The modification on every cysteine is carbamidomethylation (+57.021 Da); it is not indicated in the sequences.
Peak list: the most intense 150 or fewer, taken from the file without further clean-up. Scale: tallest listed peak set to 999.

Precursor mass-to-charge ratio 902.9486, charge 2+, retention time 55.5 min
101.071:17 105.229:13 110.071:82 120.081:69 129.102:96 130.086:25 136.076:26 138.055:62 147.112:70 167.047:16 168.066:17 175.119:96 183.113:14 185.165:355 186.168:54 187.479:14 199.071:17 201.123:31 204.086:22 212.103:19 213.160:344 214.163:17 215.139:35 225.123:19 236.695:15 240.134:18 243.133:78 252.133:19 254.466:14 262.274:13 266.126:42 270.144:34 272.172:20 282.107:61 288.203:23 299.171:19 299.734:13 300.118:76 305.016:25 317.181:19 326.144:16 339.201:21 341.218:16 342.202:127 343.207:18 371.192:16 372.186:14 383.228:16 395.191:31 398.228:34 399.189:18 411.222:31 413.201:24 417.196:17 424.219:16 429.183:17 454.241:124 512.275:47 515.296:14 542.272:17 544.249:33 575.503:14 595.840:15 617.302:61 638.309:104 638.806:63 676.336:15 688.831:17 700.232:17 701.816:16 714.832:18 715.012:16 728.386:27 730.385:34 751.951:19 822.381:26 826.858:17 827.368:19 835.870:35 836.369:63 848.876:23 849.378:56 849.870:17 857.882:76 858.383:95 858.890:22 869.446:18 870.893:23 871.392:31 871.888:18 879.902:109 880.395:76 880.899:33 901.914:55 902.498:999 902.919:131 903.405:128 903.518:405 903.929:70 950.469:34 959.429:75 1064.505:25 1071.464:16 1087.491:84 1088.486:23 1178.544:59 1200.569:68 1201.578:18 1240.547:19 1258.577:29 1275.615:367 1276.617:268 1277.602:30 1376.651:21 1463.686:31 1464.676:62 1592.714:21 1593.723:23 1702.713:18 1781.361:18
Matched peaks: 317.18 y3 | 454.24 y4 | 617.30 y5 | 730.39 y6 | 950.47 y8 | 1064.51 y9 | 1178.54 y10 | 1275.62 y11 | 638.31 y11++ | 1376.65 y12 | 688.83 y12++ | 1463.69 y13 | 1592.71 y14 | 213.16 b2 | 342.20 b3 | 299.17 y3-H2O | 1258.58 y11-NH3 | 411.22 b4-H2O | 512.28 b5-H2O | 185.17 a2 | 212.10 internal-PN | 215.14 internal-LE-CO | 225.12 internal-LE-H2O | 243.13 internal-LE | 266.13 internal-HQ | 326.14 internal-PNN | 429.18 internal-YHQ | 542.27 internal-LYHQ | 101.07 imm. Q | 110.07 imm. H | 136.08 imm. Y | 186.17 a2 M+1 | 214.16 b2 M+1 | 343.21 b3 M+1 | 638.81 y11++ M+1 | 1276.62 y11 M+1 | 1593.72 y14 M+1
Shortlist: {"VLESTPNNGYLYHQIG": 0.99}
PTMs: none; Chemical formula: C81H121N21O26; Calculated mass: 1803.8792 Da; Matched intensity: 38%; Bonds covered: 11 of 15; Protein's organism: Homo sapiens; Measured neutral mass: 1803.883 Da; Residues whose order the peaks leave open: V1-L2, G9-Y10, Q14-G16

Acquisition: Sample species: Homo sapiens. Conditions of this sample: material: kidney tissue; method: LC-MS/MS, Q Exactive HF. Fragmentation by HCD.